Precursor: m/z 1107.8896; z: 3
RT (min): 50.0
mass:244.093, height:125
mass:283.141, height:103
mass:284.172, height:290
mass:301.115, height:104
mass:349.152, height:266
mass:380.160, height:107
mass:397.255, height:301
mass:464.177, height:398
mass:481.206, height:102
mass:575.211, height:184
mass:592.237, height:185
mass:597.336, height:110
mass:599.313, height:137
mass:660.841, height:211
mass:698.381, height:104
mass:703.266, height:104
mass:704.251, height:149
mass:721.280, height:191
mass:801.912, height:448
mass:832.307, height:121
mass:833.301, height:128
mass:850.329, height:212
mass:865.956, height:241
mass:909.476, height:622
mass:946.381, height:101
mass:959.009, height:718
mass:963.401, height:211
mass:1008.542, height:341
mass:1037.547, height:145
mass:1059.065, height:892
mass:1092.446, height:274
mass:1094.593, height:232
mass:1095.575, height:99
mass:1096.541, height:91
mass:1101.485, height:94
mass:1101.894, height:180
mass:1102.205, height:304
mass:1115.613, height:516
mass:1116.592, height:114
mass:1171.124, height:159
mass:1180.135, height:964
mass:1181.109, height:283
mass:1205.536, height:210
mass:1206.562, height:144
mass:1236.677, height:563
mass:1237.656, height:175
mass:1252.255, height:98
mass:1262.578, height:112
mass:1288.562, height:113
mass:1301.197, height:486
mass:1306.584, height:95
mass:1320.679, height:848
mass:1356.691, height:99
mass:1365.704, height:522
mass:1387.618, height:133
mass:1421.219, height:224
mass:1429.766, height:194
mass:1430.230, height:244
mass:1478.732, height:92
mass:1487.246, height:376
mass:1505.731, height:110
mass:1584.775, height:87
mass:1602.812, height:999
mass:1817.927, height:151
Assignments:
y2	284.172
y3	397.255
y5	599.313
y6	698.381
y9	1037.547
y10	1094.593
y12	1320.679
y12(2+)	660.841
y14	1505.731
y15	1602.812
y15(2+)	801.912
y16(2+)	865.956
y17	1817.927
y17(2+)	909.476
y18(2+)	959.009
y19(2+)	1008.542
y20(2+)	1059.065
y21(2+)	1115.613
y22(2+)	1180.135
y23(2+)	1236.677
y24(2+)	1301.197
y25(2+)	1365.704
y26(2+)	1429.766
y27(2+)	1487.246
b3	349.152
b4	464.177
b5	592.237
b6	721.280
b7	850.329
b8	963.401
b9	1092.446
b10	1205.536
b11	1306.584
y15-H2O	1584.775
y22-H2O(2+)	1171.124
y25-H2O(2+)	1356.691
y26-NH3(2+)	1421.219
y27-NH3(2+)	1478.732
b5-NH3	575.211
b6-H2O	703.266
b6-NH3	704.251
b7-H2O	832.307
b7-NH3	833.301
b8-NH3	946.381
b11-H2O	1288.562
b12-H2O	1387.618
prec-H2O(3+)	1101.894
prec-NH3(3+)	1102.205
int(QD)	244.093
int(PGQ)	283.141
int(GQD)	301.115
Candidate sequences: {"YGQDQEEIEITVVSKPGQPEGPLEVSDIHK": "99%"}
Molecular formula: C145H229N37O52
Theoretical neutral mass: 3320.6412 Da
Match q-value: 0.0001
Neutral mass: 3320.647 Da

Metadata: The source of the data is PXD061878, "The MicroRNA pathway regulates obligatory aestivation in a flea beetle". The sample originates from Psylliodes chrysocephalus. Experimental condition: material: whole body, adult females (pool of 4). Digestion of the proteins employed trypsin. Fragmentation by HCD; spectra measured on Q Exactive.